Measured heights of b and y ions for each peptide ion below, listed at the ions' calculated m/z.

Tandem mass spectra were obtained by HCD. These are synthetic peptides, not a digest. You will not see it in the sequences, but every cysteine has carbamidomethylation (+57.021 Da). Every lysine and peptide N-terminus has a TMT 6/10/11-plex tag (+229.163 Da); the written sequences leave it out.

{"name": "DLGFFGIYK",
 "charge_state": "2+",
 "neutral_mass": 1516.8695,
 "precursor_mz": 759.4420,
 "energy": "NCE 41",
 "masses": [345.197, 376.276, 458.281, 515.303, 539.339, 652.423, 662.371, 709.445, 809.440, 856.513, 866.461, 979.545, 1003.581, 1060.603, 1142.608, 1173.687],
 "heights": [9999, 4699, 2700, 5200, 5898, 1200, 4799, 3501, 2199, 2400, 6298, 2400, 700, 1400, 600, 1200],
 "annotation": ["b1", "y1", "b2", "b3", "y2", "y3", "b4", "y4", "b5", "y5", "b6", "b7", "y6", "y7", "b8", "y8"]}

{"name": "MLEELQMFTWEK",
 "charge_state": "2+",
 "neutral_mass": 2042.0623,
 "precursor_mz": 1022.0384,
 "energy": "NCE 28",
 "masses": [361.211, 376.276, 474.295, 505.318, 603.337, 691.398, 732.380, 792.445, 845.464, 939.514, 973.523, 1070.554, 1104.563, 1198.613, 1251.631, 1311.697, 1352.679, 1440.740],
 "heights": [5898, 9999, 5297, 5898, 7001, 5497, 7201, 4899, 6699, 5200, 7900, 4699, 4299, 3701, 2800, 1300, 1300, 1500],
 "annotation": ["b1", "y1", "b2", "y2", "b3", "y3", "b4", "y4", "b5", "y5", "b6", "y6", "b7", "y7", "b8", "y8", "b9", "y9"]}

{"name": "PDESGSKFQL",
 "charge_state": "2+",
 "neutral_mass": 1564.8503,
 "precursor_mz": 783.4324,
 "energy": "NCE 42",
 "masses": [442.250, 571.292, 580.322, 653.856, 658.325, 715.346, 717.885, 764.487, 802.378, 851.519, 908.540, 995.572, 1124.615, 1239.642],
 "heights": [9999, 2900, 1899, 1200, 1700, 1600, 1100, 1000, 1500, 900, 1000, 1300, 1300, 600],
 "annotation": ["b2", "b3", "b7++", "b8++", "b4", "b5", "b9++", "y4", "b6", "y5", "y6", "y7", "y8", "y9"]}

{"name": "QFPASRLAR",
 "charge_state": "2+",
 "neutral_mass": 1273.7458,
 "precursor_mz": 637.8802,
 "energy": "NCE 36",
 "masses": [175.119, 246.156, 358.229, 359.240, 458.764, 459.269, 505.297, 515.306, 550.824, 673.387, 760.419, 770.463, 916.520, 917.532, 1029.604],
 "heights": [7997, 666, 9999, 1999, 2666, 1333, 6664, 1333, 2666, 1999, 666, 3999, 1333, 3332, 666],
 "annotation": ["y1", "y2", "b1", "y3", "b6++", "y8++", "b2", "b7++", "b8++", "b4", "b5", "y7", "b6", "y8", "b7"]}

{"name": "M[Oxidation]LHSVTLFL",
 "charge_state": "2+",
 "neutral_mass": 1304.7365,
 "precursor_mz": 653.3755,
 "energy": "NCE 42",
 "masses": [132.102, 279.170, 357.694, 377.206, 407.228, 457.752, 490.290, 627.349, 714.381, 813.449, 914.497],
 "heights": [200, 1500, 9999, 1300, 1200, 1000, 1700, 1100, 700, 200, 100],
 "annotation": ["y1", "y2", "b4++", "b1", "b5++", "b6++", "b2", "b3", "b4", "b5", "b6"]}

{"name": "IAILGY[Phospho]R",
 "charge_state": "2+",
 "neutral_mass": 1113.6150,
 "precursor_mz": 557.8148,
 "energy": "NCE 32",
 "masses": [175.119, 343.254, 414.291, 475.170, 527.375, 588.254, 640.460, 697.481, 701.338, 772.375, 940.511],
 "heights": [5097, 8398, 4899, 2400, 6498, 4299, 5000, 3501, 3300, 9999, 2300],
 "annotation": ["y1", "b1", "b2", "y3", "b3", "y4", "b4", "b5", "y5", "y6", "b6"]}

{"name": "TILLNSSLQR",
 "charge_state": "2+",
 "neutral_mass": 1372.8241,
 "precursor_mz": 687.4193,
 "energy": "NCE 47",
 "masses": [175.119, 303.178, 331.218, 416.262, 444.302, 503.294, 557.386, 590.326, 670.470, 704.369, 784.513, 817.453, 871.545, 930.537, 958.577, 1043.621],
 "heights": [9999, 1000, 6498, 300, 5600, 600, 6498, 500, 2700, 500, 1100, 600, 400, 700, 200, 400],
 "annotation": ["y1", "y2", "b1", "y3", "b2", "y4", "b3", "y5", "b4", "y6", "b5", "y7", "b6", "y8", "b7", "y9"]}

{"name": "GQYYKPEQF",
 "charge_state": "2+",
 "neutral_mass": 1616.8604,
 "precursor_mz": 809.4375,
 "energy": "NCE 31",
 "masses": [166.086, 287.192, 294.145, 415.250, 520.240, 549.821, 578.314, 598.347, 662.869, 726.898, 741.377, 877.498, 1040.561, 1098.635, 1203.625, 1324.730, 1331.683],
 "heights": [100, 1300, 700, 2500, 2099, 9999, 2500, 400, 8798, 7699, 3300, 3000, 1999, 3300, 1899, 300, 800],
 "annotation": ["y1", "b1", "y2", "b2", "y4", "b5++", "b3", "b6++", "b7++", "b8++", "b4", "y5", "y6", "b5", "y7", "b7", "y8"]}

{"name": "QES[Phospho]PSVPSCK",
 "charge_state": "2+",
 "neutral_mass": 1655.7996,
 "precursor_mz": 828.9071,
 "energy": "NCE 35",
 "masses": [358.229, 376.276, 487.271, 536.306, 623.338, 720.391, 819.460, 906.492, 937.423, 1003.544],
 "heights": [2500, 1000, 1899, 800, 400, 9999, 1100, 400, 400, 4699],
 "annotation": ["b1", "y1", "b2", "y2", "y3", "y4", "y5", "y6", "b6", "y7"]}

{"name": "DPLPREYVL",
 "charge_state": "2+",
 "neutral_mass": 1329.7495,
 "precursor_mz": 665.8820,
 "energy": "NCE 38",
 "masses": [132.102, 231.170, 345.197, 404.748, 442.250, 469.269, 550.801, 555.334, 600.335, 776.430, 986.567],
 "heights": [200, 600, 9999, 700, 400, 600, 700, 3100, 600, 800, 6401],
 "annotation": ["y1", "y2", "b1", "b5++", "b2", "b6++", "b7++", "b3", "b8++", "y6", "y8"]}

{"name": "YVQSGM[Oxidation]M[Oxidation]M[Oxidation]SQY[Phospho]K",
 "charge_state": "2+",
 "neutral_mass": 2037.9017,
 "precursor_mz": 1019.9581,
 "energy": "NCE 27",
 "masses": [376.276, 393.234, 492.302, 619.305, 620.361, 707.393, 764.414, 823.845, 834.396, 911.449, 981.431, 1058.485, 1128.467, 1205.520, 1332.524, 1646.683],
 "heights": [5400, 8798, 9999, 2400, 8998, 4299, 1500, 1100, 2800, 3401, 3300, 900, 900, 800, 1000, 800],
 "annotation": ["y1", "b1", "b2", "y2", "b3", "b4", "b5", "y11++", "y4", "b6", "y5", "b7", "y6", "b8", "y8", "y11"]}

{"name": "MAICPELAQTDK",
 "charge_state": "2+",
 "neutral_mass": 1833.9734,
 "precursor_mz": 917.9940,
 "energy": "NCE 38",
 "masses": [361.211, 376.276, 432.248, 491.303, 545.332, 592.350, 705.363, 720.409, 791.446, 904.530, 931.458, 1033.573, 1044.542, 1115.579, 1130.625, 1243.638, 1290.656, 1403.740, 1459.712, 1474.777],
 "heights": [6098, 8700, 9999, 1200, 5000, 1999, 3000, 1400, 1500, 900, 1200, 200, 600, 400, 1500, 100, 500, 200, 100, 200],
 "annotation": ["b1", "y1", "b2", "y2", "b3", "y3", "b4", "y4", "y5", "y6", "b6", "y7", "b7", "b8", "y8", "b9", "y9", "y10", "b11", "y11"]}